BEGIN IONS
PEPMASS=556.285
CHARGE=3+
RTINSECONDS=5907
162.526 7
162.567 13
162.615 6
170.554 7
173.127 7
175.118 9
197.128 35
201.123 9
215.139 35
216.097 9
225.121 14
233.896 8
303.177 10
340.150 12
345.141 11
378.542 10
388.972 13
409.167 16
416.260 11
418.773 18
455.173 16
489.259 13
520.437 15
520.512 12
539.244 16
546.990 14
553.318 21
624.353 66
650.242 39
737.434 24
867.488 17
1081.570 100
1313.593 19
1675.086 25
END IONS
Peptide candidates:
  ELDDISQEIAHLQR [near certain, 99%]
Modified residues: none
Formula: C70H115N21O26
Matched intensity: 56%
Measured neutral mass: 1665.833 Da
Order taken from the database: E1-I5, S6-E8
Fragment assignments:
173.127  internal IS-CO
175.118  y1
201.123  internal IS
215.139  a2
216.097  internal SQ
225.121  b2-H2O
303.177  y2
340.150  b3-H2O
345.141  internal SQE
416.260  y3
455.173  b4-H2O
489.259  y8-NH3(2+)
553.318  y4
624.353  y5
737.434  y6
1081.570  y9

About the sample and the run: Sample origin: Carassius carassius. Sample conditions: material: brain; extract: phosphopeptides (TiO2 enrichment). Proteins were subjected to digestion with trypsin. Instrument used: Q Exactive.